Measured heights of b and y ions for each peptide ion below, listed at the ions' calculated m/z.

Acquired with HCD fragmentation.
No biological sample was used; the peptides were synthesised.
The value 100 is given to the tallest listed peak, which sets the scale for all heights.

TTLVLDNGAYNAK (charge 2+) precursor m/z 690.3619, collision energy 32
147.113 7 y1+
203.103 43 b2+
218.150 10 y2+
316.187 58 b3+
332.193 30 y3+
369.182 1 y7++
415.255 22 b4+
483.238 4 y9++
495.256 30 y4+
528.339 2 b5+
532.772 1 y10++
566.293 9 y5+
623.315 22 y6+
643.366 1 b6+
737.358 40 y7+
814.430 1 b8+
852.385 72 y8+
965.469 100 y9+
1048.531 2 b10+
1064.537 40 y10+
1177.621 14 y11+

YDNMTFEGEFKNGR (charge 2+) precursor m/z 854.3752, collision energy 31
175.119 9 y1+
232.140 15 y2+
279.098 32 b2+
346.183 30 y3+
393.140 87 b3+
404.209 3 y7++
474.278 20 y4+
524.181 8 b4+
542.265 11 y9++
592.788 18 y10++
621.347 34 y5+
625.229 9 b5+
658.309 13 y11++
715.330 31 y12++
750.389 11 y6+
772.297 3 b6+
772.844 15 y13++
807.411 97 y7+
901.340 2 b7+
936.453 76 y8+
1083.522 100 y9+
1184.569 88 y10+
1315.610 21 y11+
1429.653 8 y12+
1544.680 2 y13+

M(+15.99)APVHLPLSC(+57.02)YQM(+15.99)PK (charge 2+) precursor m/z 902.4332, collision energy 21
219.080 5 b2+
244.166 29 y2+
391.201 5 y3+
415.201 13 b4+
552.260 27 b5+
665.344 98 b6+
695.336 11 y11++
780.854 11 b13++
793.397 63 y13++
828.915 5 y14++
875.481 6 b8+
929.386 8 y7+
1139.522 100 y9+
1252.606 23 y10+
1389.665 12 y11+
1560.701 10 b13+
1585.786 6 y13+

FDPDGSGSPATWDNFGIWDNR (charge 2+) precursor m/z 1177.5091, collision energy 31
175.119 19 y1+
263.103 10 b2+
289.162 100 y2+
404.189 25 y3+
532.204 6 b5+
590.268 82 y4+
619.236 15 b6+
676.257 11 b7+
703.352 15 y5+
760.374 48 y6+
763.289 31 b8+
796.368 10 y13++
907.442 24 y7+
931.379 7 b10+
1021.485 61 y8+
1046.461 24 y19++
1136.512 55 y9+
1322.591 39 y10+
1423.639 45 y11+
1494.676 14 y12+
1591.729 97 y13+
1678.761 10 y14+
1735.782 14 y15+
1822.814 5 y16+

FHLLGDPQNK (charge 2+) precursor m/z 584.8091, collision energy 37
147.113 5 y1+
261.156 25 y2+
285.135 100 b2+
389.214 3 y3+
398.219 42 b3+
486.267 70 y4+
511.275 4 y9++
568.324 1 b5+
601.294 1 y5+
658.315 7 y6+
683.351 11 b6+
771.400 13 y7+
884.484 14 y8+
908.462 2 b8+

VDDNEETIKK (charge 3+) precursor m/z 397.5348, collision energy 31
147.113 86 y1+
215.103 25 b2+
275.208 100 y2+
388.292 27 y3+
431.237 20 y7++
488.751 20 y8++
489.340 56 y4+
546.264 30 y9++
618.382 66 y5+
747.425 49 y6+
861.468 30 y7+

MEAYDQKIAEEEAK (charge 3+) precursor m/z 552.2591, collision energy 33
147.113 42 y1+
218.150 59 y2+
261.090 74 b2+
332.127 24 b3+
347.193 10 y3+
459.251 6 y8++
476.235 23 y4+
523.280 18 y9++
580.793 26 y10++
605.278 23 y5+
662.325 40 y11++
676.315 99 y6+
697.844 100 y12++
762.365 52 y13++
789.399 83 y7+
917.494 29 y8+
1045.552 7 y9+
1160.579 20 y10+
1323.643 4 y11+

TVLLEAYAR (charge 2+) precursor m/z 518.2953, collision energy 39
175.119 93 y1+
201.123 100 b2+
246.156 8 y2+
314.207 11 b3+
409.219 17 y3+
480.257 39 y4+
609.299 57 y5+
722.383 57 y6+
835.467 79 y7+

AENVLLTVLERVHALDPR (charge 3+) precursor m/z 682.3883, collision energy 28
175.119 2 y1+
201.087 5 b2+
272.172 100 y2+
315.130 10 b3+
387.199 1 y3+
414.198 9 b4+
500.283 1 y4+
527.282 5 b5+
546.799 1 y9++
571.320 1 y5+
603.341 1 y10++
619.859 1 b11++
640.366 2 b6+
652.875 2 y11++
703.399 8 y12++
708.379 1 y6+
737.922 3 b13++
741.414 1 b7+
759.941 12 y13++
773.441 2 b14++
807.447 1 y7+
816.483 16 y14++
829.983 2 b15++
840.483 1 b8+
866.017 3 y15++
887.497 42 b16++
923.039 7 y16++
1238.710 1 b11+
1337.779 2 b12+

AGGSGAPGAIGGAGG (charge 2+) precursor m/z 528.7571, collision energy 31
129.066 15 b2+
133.061 68 y2+
186.087 23 b3+
204.098 16 y3+
261.119 5 y4+
273.119 9 b4+
318.141 22 y5+
330.141 14 b5+
401.178 27 b6+
431.225 22 y6+
626.289 25 b9+
656.336 100 y9+
739.373 12 b10+
853.416 21 b12+
924.453 8 b13+